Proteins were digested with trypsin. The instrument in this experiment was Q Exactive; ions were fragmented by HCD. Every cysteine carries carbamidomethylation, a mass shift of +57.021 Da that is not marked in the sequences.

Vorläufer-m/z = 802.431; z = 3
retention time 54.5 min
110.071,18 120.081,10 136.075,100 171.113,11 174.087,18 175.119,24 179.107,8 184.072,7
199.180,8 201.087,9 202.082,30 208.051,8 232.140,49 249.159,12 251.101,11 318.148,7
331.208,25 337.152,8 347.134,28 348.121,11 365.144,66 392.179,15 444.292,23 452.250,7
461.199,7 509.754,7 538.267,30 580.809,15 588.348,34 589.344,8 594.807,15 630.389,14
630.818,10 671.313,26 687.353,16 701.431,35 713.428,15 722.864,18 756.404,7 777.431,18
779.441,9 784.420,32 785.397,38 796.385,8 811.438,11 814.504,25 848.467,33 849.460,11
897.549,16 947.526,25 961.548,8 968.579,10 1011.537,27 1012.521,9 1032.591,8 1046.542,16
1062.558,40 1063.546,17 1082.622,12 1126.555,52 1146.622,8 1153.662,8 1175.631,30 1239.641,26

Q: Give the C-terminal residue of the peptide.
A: Arginine, written R.

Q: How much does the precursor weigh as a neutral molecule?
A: 2404.271 Da [(m/z − 1.00728) × 3].

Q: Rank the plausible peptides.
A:
1) LGSEFHIPHGLANAM[Oxidation]LISNVIR: 99%

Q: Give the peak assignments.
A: 110.07 H immonium; 120.08 F immonium; 171.11 b2; 175.12 y1; 509.75 b9^2; 538.27 b10^2; 588.35 y5; 594.81 b11^2; 671.31 b6; 687.35 b13^2; 701.43 y6; 722.86 b14^2; 779.44 y15-CH4SO^2; 796.39 b15^2; 811.44 y15^2; 814.50 y7; 897.55 y8-CH4SO; 961.55 y8; 1032.59 y9; 1082.62 y10-CH4SO; 1146.62 y10; 1153.66 y11-CH4SO

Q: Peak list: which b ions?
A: b2, b6, b9, b10, b11, b13, b14 and b15.